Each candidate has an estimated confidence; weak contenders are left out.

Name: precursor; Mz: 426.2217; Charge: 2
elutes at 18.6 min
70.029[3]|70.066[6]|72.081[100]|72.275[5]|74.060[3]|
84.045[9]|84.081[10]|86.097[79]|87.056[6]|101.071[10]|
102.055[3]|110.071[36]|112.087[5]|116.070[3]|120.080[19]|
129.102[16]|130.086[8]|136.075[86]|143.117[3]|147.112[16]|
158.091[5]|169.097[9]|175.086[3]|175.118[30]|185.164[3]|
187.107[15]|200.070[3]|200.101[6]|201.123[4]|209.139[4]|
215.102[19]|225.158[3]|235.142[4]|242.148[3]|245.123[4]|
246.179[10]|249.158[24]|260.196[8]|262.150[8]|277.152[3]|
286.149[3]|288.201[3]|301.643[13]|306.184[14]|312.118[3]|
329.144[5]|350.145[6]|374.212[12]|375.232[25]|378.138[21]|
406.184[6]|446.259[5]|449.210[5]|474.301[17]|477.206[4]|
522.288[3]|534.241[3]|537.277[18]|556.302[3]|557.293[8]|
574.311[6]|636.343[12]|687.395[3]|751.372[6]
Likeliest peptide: (pyro)-QEHVLSR
Assignment confidence: 0.98
Chemical formula: C36H58N12O12
Calculated monoisotopic mass: 850.4297 Da
Share of listed intensity explained: 48%
Backbone bonds with an ion: 5 of 6
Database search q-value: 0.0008
Source protein: Penicillin-binding protein 1A (mrcA, A0A0K2GID9)
Location: 240-246
Species: Nitrospira moscoviensis
Observed mass: 850.429 Da
Stretches of unproven order: Q1-E2
Peaks accounted for:
| m/z | ion |
|---|---|
| 72.08 | imm(V) |
| 84.05 | a1 |
| 86.10 | imm(L/I) |
| 101.07 | imm(Q) |
| 102.06 | imm(E) |
| 110.07 | imm(H) |
| 112.09 | imm(R-NH3) |
| 158.09 | y1-NH3 |
| 175.12 | y1 |
| 201.12 | internal LS |
| 245.12 | y2-NH3 |
| 262.15 | y2 |
| 306.18 | y5²⁺ |
| 350.15 | a3 |
| 375.23 | y3 |
| 378.14 | b3 |
| 449.21 | a4 |
| 474.30 | y4 |
| 477.21 | b4 |
Another precursor seems to contribute: VDVYAQR [z=2] - b2 215.10, y3 374.21, y4 537.28, y5 636.34, y6 751.37

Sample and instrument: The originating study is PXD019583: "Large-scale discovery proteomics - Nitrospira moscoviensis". The sample was taken from Nitrospira moscoviensis. Experimental condition: run type: fraction series; strain: M-1; genome: NZ_CP011801.1; material: cells; medium: NOB mineral salts medium with nitrite; setting: membrane bioreactor, steady state; extract: soluble protein fraction, high pH reversed-phase fractionated; fraction: high pH fraction 2. Digest: trypsin. Spectra from Q Exactive.